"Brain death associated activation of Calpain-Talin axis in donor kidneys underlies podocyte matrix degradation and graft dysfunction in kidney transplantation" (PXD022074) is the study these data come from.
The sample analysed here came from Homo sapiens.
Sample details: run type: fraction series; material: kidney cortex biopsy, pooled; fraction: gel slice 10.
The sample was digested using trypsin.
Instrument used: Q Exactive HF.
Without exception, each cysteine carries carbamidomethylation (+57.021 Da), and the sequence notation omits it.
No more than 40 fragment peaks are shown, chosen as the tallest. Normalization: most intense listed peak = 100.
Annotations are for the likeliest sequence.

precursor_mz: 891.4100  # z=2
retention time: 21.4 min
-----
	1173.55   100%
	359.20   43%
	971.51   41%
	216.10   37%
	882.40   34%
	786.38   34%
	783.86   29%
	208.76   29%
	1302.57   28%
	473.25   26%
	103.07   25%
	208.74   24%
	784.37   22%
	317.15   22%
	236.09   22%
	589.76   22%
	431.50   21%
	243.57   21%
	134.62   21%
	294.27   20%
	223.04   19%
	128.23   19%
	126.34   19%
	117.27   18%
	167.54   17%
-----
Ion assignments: 359.20 -> y3 +PSR, 473.25 -> y4 +N, 786.38 -> y7 +NQA, 971.51 -> y9 +GK, 1173.55 -> y11 +SD, 783.86 -> y14²⁺ +TYE, 216.10 -> b2 +SQ, 317.15 -> b3 +T, 882.40 -> precursor-H2O²⁺
Likeliest peptide: SQTYESDGKNQANPSR, probability 90%
Modified residues: none; Error: +4.4 ppm; Bond coverage: 7 of 15; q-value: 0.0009; Protein's organism: Homo sapiens; Precursor neutral mass: 1780.805 Da; Order not shown by the fragments: S1-Q2, Y4-E5, S6-D7, G8-K9, N10-A12, P14-R16